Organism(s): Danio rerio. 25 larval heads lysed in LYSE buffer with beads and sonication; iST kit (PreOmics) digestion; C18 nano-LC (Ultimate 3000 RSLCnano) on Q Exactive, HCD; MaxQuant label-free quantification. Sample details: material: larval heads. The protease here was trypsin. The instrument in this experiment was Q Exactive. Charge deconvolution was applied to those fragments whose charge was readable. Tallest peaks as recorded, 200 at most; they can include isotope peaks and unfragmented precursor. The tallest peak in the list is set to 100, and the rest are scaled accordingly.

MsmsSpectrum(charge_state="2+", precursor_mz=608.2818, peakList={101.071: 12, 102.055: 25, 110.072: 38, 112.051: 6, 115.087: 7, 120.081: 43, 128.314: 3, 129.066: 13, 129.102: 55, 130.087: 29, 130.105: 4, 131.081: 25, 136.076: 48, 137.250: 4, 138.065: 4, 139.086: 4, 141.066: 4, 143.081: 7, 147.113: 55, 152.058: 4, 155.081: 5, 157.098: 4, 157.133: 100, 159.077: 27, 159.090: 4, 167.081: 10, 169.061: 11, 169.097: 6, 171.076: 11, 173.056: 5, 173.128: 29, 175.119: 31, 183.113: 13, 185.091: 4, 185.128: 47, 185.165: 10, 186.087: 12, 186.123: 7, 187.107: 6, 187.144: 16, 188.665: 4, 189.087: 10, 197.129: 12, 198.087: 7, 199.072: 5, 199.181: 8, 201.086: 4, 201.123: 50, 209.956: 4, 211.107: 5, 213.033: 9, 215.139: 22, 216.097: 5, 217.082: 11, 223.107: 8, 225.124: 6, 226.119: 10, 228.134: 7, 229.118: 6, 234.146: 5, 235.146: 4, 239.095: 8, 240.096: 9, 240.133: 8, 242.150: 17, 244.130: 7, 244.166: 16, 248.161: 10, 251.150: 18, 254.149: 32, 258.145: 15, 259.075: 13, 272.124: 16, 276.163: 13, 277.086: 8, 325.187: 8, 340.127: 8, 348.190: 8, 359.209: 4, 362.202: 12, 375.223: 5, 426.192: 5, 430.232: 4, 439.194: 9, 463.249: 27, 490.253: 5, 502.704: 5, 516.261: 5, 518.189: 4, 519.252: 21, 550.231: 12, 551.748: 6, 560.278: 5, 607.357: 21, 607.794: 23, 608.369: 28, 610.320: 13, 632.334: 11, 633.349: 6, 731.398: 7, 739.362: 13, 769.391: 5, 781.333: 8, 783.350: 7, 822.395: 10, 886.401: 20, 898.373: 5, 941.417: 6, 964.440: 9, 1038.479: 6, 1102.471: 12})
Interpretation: LSEM[+15.9949]EFTNTK
Confidence in the match: 99%
Modified residues: oxidation on M4
Formula: C51H82N12O20S
Theoretical neutral mass: 1214.5489 Da
Precursor error: +0.1 ppm
Share of listed intensity explained: 28%
Source protein: Periplakin isoform X1 (ppl, A0AC58IPA3)
Location: 1553-1562
Protein's organism: Danio rerio
Residues the ladder does not order: none
Ion assignments: 147.113 [y1] | 248.161 [y2] | 362.202 [y3] | 463.249 [y4] | 610.320 [y5] | 739.362 [y6] | 886.401 [y7] | 1102.471 [y9] | 201.123 [b2] | 129.102 [y1-H2O] | 130.087 [y1-NH3] | 822.395 [y7-CH4SO] | 1038.479 [y9-CH4SO] | 183.113 [b2-H2O] | 173.128 [a2] | 102.055 [imm. E] | 120.081 [imm. F] | 130.105 [y1-H2O M+1]